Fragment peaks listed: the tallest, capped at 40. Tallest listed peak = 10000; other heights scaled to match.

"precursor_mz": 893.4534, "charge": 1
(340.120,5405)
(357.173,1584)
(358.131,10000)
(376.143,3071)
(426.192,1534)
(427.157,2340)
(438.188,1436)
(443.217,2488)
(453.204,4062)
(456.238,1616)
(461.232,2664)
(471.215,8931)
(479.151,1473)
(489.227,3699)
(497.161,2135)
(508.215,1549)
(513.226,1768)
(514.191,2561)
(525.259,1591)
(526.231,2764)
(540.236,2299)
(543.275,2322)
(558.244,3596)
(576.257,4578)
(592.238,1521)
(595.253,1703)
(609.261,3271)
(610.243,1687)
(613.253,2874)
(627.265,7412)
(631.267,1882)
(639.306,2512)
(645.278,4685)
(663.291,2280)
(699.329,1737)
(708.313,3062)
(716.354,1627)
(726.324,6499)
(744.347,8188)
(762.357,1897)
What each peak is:
* 376.143 = b4+
* 489.227 = b5+
* 576.257 = b6+
* 663.291 = b7+
* 762.357 = b8+
* 358.131 = b4-H2O+
* 471.215 = b5-H2O+
* 558.244 = b6-H2O+
* 645.278 = b7-H2O+
* 744.347 = b8-H2O+
* 461.232 = a5+
Match: NSSSISSVL (good)
Modified residues: none
Monoisotopic mass: 892.4502 Da
Precursor error: -4.5 ppm
Explained intensity: 42%
From protein: RNA-binding protein FXR2 (FXR2, P51116)
Observed mass: 892.446 Da
Residues whose order the peaks leave open: N1-S4

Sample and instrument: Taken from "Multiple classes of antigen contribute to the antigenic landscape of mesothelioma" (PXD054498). Organism: Homo sapiens. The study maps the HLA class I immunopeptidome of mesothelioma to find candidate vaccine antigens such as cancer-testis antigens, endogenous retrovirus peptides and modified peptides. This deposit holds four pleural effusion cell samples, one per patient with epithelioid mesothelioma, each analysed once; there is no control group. Sample conditions: material: pleural effusion cells; clinical group: epithelioid malignant pleural mesothelioma; extract: HLA class I peptides (W6/32 immunoprecipitation). Protease treatment was omitted before the peptides were measured. MS used: Bruker Daltonics timsTOF series.